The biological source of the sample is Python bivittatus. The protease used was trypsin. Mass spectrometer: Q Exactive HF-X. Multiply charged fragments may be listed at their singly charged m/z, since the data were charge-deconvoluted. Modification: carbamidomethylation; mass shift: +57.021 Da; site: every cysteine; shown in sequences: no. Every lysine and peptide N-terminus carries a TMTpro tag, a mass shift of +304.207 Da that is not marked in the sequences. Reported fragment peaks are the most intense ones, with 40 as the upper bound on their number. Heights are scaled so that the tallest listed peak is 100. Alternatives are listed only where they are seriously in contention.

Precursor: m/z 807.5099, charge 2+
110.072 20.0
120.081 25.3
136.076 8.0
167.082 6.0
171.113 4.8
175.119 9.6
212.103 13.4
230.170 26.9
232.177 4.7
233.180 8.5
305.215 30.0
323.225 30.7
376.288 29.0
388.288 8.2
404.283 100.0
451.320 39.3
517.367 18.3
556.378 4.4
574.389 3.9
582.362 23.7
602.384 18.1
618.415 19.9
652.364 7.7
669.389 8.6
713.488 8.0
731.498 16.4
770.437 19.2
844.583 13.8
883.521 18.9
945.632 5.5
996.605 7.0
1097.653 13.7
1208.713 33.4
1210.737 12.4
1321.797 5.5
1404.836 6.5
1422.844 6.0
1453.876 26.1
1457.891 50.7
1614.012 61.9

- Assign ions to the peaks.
  y_1 +K: 451.32
y_2 +W(+31.99): 669.39
y_3 +T: 770.44
y_4 +L: 883.52
y_5 +I: 996.61
y_6 +T: 1097.65
y_7 +I: 1210.74
b_1 +V: 404.28
b_2 +I: 517.37
b_3 +T: 618.42
b_4 +I: 731.50
b_5 +L: 844.58
b_6 +T: 945.63
y_2-NH3: 652.36
b_4-H2O: 713.49
a_1: 376.29
prec: 1614.01
whole tag: 305.22

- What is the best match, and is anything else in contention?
  VITILTW(+31.99)K
P(correct): 90%

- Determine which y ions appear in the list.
  y1, y2, y3, y4, y5, y6 and y7.

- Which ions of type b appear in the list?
  b1, b2, b3, b4, b5 and b6.

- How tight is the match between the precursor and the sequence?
  Computed m/z 807.5097, giving +0.2 ppm error.

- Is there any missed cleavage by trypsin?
  No missed sites.